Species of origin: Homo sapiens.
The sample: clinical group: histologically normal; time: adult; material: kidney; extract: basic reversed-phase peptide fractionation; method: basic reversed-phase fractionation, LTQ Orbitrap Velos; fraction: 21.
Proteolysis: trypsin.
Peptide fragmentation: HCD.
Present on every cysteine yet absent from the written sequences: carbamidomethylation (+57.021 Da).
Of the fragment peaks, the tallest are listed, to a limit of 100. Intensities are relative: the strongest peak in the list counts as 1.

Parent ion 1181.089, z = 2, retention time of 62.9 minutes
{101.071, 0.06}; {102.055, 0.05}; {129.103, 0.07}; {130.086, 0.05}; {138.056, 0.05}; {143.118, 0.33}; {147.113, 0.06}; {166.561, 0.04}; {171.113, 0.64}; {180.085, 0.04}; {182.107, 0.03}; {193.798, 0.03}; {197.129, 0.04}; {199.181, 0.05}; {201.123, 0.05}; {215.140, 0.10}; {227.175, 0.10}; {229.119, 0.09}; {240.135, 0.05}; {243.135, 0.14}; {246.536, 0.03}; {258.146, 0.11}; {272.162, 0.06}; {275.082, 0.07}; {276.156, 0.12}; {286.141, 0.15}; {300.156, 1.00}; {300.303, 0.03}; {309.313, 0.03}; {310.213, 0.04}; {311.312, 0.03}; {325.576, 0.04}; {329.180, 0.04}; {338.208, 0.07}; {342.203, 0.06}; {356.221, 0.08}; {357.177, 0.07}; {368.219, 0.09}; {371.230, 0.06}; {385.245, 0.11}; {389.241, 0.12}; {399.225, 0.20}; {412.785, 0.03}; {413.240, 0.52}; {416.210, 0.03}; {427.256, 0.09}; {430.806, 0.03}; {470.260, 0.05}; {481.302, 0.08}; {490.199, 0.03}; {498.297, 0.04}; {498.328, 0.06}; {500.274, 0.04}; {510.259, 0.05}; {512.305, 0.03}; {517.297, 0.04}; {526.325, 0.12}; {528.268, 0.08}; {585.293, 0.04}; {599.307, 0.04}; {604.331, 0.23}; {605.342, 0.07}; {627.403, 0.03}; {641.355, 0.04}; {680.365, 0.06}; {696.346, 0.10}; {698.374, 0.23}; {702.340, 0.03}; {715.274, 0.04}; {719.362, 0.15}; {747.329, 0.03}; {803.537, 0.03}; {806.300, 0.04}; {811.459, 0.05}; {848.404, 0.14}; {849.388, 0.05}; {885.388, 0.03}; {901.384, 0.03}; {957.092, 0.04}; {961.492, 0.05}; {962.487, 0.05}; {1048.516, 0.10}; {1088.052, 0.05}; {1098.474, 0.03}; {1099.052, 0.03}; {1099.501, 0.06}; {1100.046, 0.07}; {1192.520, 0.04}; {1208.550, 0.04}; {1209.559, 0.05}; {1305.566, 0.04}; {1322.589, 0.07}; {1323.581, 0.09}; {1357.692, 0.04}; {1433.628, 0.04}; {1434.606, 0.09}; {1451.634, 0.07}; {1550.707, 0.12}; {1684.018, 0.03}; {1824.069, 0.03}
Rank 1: AVELLGDIVQ(deam)NCSLEDSQIEK
Assignment confidence: 65%
Alternatives: AVELLGDIVQN(deam)CSLEDSQIEK [35%]
Source protein: Cytochrome b-c1 complex subunit 1, mitochondrial (UQCRC1, P31930)
Protein positions: 143-163
Annotated peaks under the best match: imm Q = 101.071, imm E = 102.055, y1-18 = 129.103, y1-17 = 130.086, a2 = 143.118, y1 = 147.113, b2 = 171.113, int. LL-28 = 199.181, int. SL = 201.123, int. EL-28 = 215.140, int. LL = 227.175, int. VE = 229.119, int. EL = 243.135, y2-18 = 258.146, a3 = 272.162, int. NC = 275.082, y2 = 276.156, int. LGD = 286.141, b3 = 300.156, int. SQI = 329.180, int. ELL-18 = 338.208, int. VEL = 342.203, int. ELL = 356.221, y3-18 = 371.230, a4 = 385.245, y3 = 389.241, int. LLGD = 399.225, b4 = 413.240, int. CSLE = 490.199, a5 = 498.328, y4-17 = 500.274, y4 = 517.297, b5 = 526.325, y5 = 604.331, b7-18 = 680.365, b7 = 698.374, y6 = 719.362, b8 = 811.459, y7 = 848.404, y8 = 961.492, y8 M+1 = 962.487, y9 = 1048.516, y10 = 1208.550, y10 M+1 = 1209.559, y11-17 = 1305.566, y11 = 1322.589, y11 M+1 = 1323.581, y12-18 = 1433.628, y12-17 = 1434.606, y12 = 1451.634, y13 = 1550.707